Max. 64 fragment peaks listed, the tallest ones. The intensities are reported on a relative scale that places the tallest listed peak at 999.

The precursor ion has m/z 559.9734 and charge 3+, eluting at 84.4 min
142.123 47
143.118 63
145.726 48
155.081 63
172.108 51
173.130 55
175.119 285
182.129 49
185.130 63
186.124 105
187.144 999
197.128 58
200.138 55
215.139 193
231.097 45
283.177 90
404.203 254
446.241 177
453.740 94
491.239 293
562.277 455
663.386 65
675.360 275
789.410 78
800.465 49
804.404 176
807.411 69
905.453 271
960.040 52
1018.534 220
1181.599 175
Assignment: TLPGKYLTEIAGQMR, probability 0.99
Molecular formula: C74H124N20O22S | Monoisotopic mass: 1676.8920 Da | Precursor mass error: +3.8 ppm | Intensity explained: 79% | Bonds covered: 9 of 14 | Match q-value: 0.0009 | Organism: Equus caballus | Measured neutral mass: 1676.898 Da
Ion assignments: a2 = 187.144 | y5 = 562.277 | y4 = 491.239 | y1 = 175.119 | y6 = 675.360 | y8 = 905.453 | y9 = 1018.534 | b2 = 215.139 | PGKY internal = 446.241 | y7 = 804.404 | y10 = 1181.599 | GK internal = 186.124 | PGK internal = 283.177 | PG internal = 155.081 | IA internal = 185.130 | b2-H2O = 197.128 | TE internal = 231.097

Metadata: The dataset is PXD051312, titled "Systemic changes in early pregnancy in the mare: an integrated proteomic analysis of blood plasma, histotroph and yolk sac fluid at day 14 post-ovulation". Source species: Equus caballus. Digest: trypsin. The fragments were produced by HCD.